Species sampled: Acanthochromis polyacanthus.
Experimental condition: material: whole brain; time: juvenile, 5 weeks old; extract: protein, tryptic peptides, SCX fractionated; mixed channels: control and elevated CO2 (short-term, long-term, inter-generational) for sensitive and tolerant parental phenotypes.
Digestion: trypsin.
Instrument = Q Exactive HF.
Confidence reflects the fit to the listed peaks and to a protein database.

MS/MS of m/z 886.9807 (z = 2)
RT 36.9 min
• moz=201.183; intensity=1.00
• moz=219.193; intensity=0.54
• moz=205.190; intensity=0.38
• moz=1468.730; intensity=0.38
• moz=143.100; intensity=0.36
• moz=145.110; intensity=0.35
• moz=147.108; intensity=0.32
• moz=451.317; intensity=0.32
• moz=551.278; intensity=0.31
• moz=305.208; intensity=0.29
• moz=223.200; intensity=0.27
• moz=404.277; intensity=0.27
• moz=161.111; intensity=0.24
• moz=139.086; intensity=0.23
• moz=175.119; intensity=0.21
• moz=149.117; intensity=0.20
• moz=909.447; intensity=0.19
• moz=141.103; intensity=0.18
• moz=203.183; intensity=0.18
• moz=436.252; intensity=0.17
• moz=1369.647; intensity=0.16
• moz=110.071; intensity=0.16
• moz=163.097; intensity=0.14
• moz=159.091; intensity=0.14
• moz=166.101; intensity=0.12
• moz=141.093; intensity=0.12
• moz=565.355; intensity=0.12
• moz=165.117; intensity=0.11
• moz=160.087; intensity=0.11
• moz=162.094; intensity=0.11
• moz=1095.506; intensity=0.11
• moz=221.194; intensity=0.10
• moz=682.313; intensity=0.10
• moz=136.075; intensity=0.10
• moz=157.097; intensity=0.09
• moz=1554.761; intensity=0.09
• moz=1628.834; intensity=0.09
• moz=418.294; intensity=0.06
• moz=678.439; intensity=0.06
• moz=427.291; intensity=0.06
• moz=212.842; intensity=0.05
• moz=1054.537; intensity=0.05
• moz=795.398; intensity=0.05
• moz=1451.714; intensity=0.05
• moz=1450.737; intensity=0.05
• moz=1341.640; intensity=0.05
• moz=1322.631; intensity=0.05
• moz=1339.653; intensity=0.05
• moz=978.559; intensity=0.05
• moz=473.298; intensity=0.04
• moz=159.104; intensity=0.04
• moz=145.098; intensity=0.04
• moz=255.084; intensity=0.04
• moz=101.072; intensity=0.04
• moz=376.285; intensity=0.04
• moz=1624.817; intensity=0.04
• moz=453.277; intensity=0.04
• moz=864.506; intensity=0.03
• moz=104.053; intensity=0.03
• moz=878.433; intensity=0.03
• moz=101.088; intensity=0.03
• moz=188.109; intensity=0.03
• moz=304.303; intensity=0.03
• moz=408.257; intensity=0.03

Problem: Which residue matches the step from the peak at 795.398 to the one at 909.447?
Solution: With a residue mass of 114.043, asparagine (N) matches the gap of 114.049.

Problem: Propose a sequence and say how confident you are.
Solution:
1. [+304.2054]-MDMLNWLNK[+304.2054], 99%

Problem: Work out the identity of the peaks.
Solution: [(451.317, "y1"), (565.355, "y2"), (678.439, "y3"), (864.506, "y4"), (978.559, "y5"), (436.252, "b1"), (551.278, "b2"), (682.313, "b3"), (795.398, "b4"), (909.447, "b5"), (1095.506, "b6"), (1322.631, "b8"), (408.257, "a1"), (104.053, "M immonium"), (159.091, "W immonium"), (305.208, "whole tag")]

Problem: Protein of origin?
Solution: Carboxymethylenebutenolidase homolog (A0A3Q1GLR8), residues 235 to 243.